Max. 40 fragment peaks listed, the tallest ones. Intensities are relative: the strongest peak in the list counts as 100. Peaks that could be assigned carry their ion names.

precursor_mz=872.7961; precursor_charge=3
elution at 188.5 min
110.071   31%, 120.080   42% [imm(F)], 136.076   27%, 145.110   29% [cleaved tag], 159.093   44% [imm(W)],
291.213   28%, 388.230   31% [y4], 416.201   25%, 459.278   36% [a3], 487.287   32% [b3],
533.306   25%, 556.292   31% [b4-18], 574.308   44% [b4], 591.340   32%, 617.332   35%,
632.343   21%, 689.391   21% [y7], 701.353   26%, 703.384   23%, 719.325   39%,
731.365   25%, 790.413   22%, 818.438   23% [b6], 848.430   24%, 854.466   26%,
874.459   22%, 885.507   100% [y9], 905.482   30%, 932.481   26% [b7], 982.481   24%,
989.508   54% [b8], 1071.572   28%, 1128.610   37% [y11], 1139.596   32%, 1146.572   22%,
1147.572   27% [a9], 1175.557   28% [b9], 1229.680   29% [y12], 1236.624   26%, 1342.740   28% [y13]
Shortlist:
* (+144.10)-VGWSPFNGWVLTGWPVTTVVGGR	secure
Modified residues: an iTRAQ 4-plex tag on the N-terminus | Formula: C122[13C]3H182N31[15N]O30 | Theoretical neutral mass: 2615.3771 Da | Share of listed intensity explained: 53% | Cleavages seen: 12 of 22 | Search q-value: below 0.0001 | Protein's organism: Acidithiobacillus ferrooxidans | Precursor neutral mass: 2615.366 Da

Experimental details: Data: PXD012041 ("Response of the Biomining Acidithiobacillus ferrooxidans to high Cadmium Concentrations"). Sampled organism(s): Acidithiobacillus ferrooxidans ATCC 53993. Sample conditions: strain: ATCC 53993; material: cells; itraq mix: control (114), adapted to 100 mM CdSO4 (115), 60 min shock in 75 mM CdSO4 (116). The sample was digested using trypsin. Acquired on TripleTOF 5600.